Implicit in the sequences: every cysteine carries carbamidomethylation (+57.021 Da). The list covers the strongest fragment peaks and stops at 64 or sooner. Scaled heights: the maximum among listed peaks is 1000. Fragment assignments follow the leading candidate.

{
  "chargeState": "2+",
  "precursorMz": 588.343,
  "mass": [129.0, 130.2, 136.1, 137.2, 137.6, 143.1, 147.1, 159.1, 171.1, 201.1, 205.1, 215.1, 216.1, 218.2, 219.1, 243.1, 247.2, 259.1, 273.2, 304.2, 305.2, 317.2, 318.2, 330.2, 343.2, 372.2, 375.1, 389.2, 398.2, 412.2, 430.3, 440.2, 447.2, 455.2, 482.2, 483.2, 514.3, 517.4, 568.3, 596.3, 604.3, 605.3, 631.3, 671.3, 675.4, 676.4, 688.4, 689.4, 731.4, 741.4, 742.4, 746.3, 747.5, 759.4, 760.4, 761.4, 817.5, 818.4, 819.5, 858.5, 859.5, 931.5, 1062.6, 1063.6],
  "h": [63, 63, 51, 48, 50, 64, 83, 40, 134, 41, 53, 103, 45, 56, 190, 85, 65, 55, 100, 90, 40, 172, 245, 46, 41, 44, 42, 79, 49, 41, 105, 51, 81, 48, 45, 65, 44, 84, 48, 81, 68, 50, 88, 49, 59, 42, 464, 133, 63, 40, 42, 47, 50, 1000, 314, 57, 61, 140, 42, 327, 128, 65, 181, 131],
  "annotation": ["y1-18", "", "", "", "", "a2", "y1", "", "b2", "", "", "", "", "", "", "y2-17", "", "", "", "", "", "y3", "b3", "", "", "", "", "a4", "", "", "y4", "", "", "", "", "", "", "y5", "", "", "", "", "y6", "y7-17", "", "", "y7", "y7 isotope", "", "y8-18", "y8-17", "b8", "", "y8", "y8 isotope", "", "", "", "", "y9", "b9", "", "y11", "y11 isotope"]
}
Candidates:
  IGFVAGNSLGIK [99%]
Chemical formula: C54H90N14O15; Intensity explained: 62%; Backbone bonds with an ion: 10 of 11; From protein: Aminotransferase (Tery_0487, Q118Y1); Stretches of unproven order: G10-I11

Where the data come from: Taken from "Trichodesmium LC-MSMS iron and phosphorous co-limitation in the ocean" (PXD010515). Source species: Trichodesmium erythraeum IMS101. Proteins were proteolysed with trypsin. The instrument used was Orbitrap Fusion. Fragment m/z values are accurate only to about 0.5.